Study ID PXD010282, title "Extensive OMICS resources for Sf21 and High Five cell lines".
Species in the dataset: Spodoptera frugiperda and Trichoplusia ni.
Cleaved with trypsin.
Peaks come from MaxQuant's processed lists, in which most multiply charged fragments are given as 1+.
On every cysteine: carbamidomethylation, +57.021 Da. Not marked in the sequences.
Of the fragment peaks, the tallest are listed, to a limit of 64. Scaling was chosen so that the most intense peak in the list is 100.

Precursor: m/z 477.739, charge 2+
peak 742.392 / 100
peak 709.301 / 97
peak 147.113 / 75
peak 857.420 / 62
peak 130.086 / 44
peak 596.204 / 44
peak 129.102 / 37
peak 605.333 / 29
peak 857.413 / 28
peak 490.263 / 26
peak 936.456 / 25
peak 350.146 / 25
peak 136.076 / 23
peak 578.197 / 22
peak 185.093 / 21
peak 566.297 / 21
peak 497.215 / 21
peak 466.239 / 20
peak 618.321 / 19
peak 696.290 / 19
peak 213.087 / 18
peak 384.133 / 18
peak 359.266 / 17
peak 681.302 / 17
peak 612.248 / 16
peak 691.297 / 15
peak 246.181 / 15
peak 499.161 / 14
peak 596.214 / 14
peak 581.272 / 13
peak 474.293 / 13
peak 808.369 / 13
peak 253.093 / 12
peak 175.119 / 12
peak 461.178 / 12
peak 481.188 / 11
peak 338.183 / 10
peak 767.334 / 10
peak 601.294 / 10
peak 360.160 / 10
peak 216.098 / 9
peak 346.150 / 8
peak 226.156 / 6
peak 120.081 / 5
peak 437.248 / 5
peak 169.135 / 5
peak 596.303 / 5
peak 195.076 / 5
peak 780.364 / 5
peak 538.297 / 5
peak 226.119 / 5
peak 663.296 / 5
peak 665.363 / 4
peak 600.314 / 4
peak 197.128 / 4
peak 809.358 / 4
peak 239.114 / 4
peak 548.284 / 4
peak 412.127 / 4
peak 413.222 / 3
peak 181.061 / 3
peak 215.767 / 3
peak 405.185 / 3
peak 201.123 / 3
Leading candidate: PDHMDLVK
Conf.: high
PTMs: none
Theoretical neutral mass: 953.4641 Da
Explained intensity: 63%
Backbone bonds with an ion: 7 of 7
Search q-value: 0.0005
Source protein: Sortilin-related receptor (LOC113495973, A0A7E5VR08)
Position in protein: 31-38
Stretches of unproven order: none
Fragment assignments: 147.113 [y1], 246.181 [y2], 359.266 [y3], 474.293 [y4], 605.333 [y5], 742.392 [y6], 857.420 [y7], 213.087 [b2], 350.146 [b3], 481.188 [b4], 596.214 [b5], 709.301 [b6], 808.369 [b7], 129.102 [y1-H2O], 130.086 [y1-NH3], 195.076 [b2-H2O], 578.197 [b5-H2O], 346.150 [b6-H2O++], 185.093 [a2], 681.302 [a6], 253.093 [internal DH], 360.160 [internal MDL], 384.133 [internal DHM], 497.215 [internal HMDL], 499.161 [internal DHMD]